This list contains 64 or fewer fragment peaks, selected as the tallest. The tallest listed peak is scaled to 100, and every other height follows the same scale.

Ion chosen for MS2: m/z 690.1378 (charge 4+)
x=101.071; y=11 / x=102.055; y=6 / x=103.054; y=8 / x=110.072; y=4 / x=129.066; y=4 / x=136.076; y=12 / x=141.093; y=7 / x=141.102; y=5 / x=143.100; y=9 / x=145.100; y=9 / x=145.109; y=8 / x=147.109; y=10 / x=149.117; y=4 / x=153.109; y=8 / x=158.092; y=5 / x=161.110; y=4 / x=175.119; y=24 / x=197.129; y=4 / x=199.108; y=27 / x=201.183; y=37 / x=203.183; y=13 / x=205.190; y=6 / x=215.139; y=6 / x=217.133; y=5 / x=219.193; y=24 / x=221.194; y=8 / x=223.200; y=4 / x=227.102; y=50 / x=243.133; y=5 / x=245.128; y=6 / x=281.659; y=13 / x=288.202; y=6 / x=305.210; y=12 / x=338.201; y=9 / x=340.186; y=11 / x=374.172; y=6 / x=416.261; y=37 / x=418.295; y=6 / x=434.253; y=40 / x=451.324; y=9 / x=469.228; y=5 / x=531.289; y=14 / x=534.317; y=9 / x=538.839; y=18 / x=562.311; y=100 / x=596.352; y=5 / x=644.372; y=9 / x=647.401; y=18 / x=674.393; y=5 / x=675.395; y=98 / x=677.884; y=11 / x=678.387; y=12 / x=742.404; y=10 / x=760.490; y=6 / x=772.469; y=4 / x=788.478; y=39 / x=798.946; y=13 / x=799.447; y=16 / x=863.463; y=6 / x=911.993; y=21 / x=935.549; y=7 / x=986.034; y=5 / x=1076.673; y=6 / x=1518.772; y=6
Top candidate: [iTRAQ8plex]-EQLIFPEIEYDK[iTRAQ8plex]IDQIR
Reliability: confident, 99%
Mods: an iTRAQ 8-plex tag on the N-terminus and an iTRAQ 8-plex tag on K12 | Share of listed intensity explained: 75% | Backbone bonds with an ion: 16 of 16 | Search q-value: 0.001 | Source protein: Large ribosomal subunit protein uL5 (rplE, B0JHZ1) | Position in protein: 135-151 | Measured neutral mass: 2756.522 Da
Fragment ions:
y1: 175.119
y2: 288.202
y3: 416.261
y4: 531.289
y5: 644.372
y6: 1076.673
y6²⁺: 538.839
y7²⁺: 596.352
y8²⁺: 677.884
y9²⁺: 742.404
y10²⁺: 798.946
y11²⁺: 863.463
y12²⁺: 911.993
b1: 434.253
b2: 562.311
b3: 675.395
b4: 788.478
b5: 935.549
y1-NH3: 158.092
a2: 534.317
a3: 647.401
a4: 760.490
internal-PE-CO: 199.108
internal-EI-CO: 215.139
internal-FP-CO: 217.133
internal-PE: 227.102
internal-EI: 243.133
internal-FP: 245.128
internal-PEI: 340.186
internal-FPE: 374.172
internal-PEIE: 469.228
Imm-Q: 101.071
Imm-E: 102.055
Imm-Y: 136.076
tag ion: 305.210
y8²⁺ M+1: 678.387
y10²⁺ M+1: 799.447

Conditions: The origin of the sample is Microcystis aeruginosa. Experimental condition: strain: FACHB-905; material: cells; medium: BG-11 with varied phosphorus; time: 7 days; mixed conditions: phosphorus 5.4 mg/L (2 replicates), 0.054 mg/L (3 replicates), 0 mg/L (3 replicates); fraction: SCX fraction 10. Digestion protease: trypsin. Note that the data were acquired on Q Exactive HF with HCD fragmentation.